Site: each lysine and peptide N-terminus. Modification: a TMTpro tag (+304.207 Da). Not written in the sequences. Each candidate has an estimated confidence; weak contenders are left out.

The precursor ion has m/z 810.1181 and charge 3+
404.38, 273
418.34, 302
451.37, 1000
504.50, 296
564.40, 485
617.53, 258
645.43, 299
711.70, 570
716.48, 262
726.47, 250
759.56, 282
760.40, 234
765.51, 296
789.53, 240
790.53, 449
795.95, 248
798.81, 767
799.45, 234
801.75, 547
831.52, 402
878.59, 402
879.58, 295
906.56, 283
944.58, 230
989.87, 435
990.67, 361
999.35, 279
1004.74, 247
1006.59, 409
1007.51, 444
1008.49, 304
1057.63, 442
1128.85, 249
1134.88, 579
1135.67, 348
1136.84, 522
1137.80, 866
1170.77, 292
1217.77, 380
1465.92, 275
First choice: IFSLLSGEGNVTFNGHK (prob. 0.99)
Modifications: only the fixed ones
Chemical formula: C98[13C]14H176N24[15N]4O31
Calculated monoisotopic mass: 2427.3407 Da
Mass error: -3.4 ppm
Intensity explained: 34%
Protein: WD repeat-containing protein 3 (WDR3, Q9UNX4)
Location: 91-107
Observed mass: 2427.332 Da
Marked peaks:
  418.34 b1
  451.37 y1
  504.50 y6++
  645.43 y3
  711.70 b11++
  759.56 y4
  765.51 b4
  878.59 b5
  906.56 y5
  989.87 b16++
  1004.74 b7-H2O
  1007.51 y6
  1008.49 y6 iso1

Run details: Sample from Homo sapiens. Experimental condition: strain: HEK293T; material: cultured cells; extract: AHA-labelled newly synthesized proteins, streptavidin enrichment. enzyme=trypsin. Peptides were fragmented with CID and the spectra were recorded on Orbitrap Fusion Lumos. The fragment scans are low resolution (about ±0.5 m/z).